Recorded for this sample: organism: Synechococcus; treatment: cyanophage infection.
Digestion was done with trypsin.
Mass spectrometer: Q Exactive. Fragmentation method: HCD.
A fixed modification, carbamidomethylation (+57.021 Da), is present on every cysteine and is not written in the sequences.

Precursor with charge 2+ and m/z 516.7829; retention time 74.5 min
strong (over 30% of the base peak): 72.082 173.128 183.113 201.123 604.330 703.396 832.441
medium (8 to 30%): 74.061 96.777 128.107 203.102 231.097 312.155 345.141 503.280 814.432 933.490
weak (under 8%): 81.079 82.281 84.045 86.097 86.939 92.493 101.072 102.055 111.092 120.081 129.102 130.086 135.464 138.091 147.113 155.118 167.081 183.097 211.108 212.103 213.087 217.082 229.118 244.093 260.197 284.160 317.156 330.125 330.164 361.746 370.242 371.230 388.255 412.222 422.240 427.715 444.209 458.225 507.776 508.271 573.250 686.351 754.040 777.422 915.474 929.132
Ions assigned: y1 at 147.113; y2 at 260.197; y3 at 388.255; y4 at 503.280; y5 at 604.330; y6 at 703.396; y7 at 832.441; y8 at 933.490; b2 at 201.123; b3 at 330.164; y1-H2O at 129.102; y1-NH3 at 130.086; y3-H2O at 370.242; y3-NH3 at 371.230; y7-H2O at 814.432; y8-H2O at 915.474; b2-H2O at 183.113; b3-H2O at 312.155; a2 at 173.128; precursor-H2O^2+ at 507.776; precursor-NH3^2+ at 508.271; internal-TE-CO at 203.102; internal-EV-H2O at 211.108; internal-TE-H2O at 213.087; internal-TD at 217.082; internal-EV at 229.118; internal-TE at 231.097; internal-DQ at 244.093; internal-TDQ at 345.141; internal-VTDQ at 444.209; internal-TDQL at 458.225; immonium V at 72.082; immonium T at 74.061; immonium E-H2O at 84.045; immonium L/I at 86.097; immonium Q at 101.072; immonium E at 102.055
Putative peptide: VTEVTDQLK, probability 99%
Modified residues: none | Elemental formula: C44H77N11O17 | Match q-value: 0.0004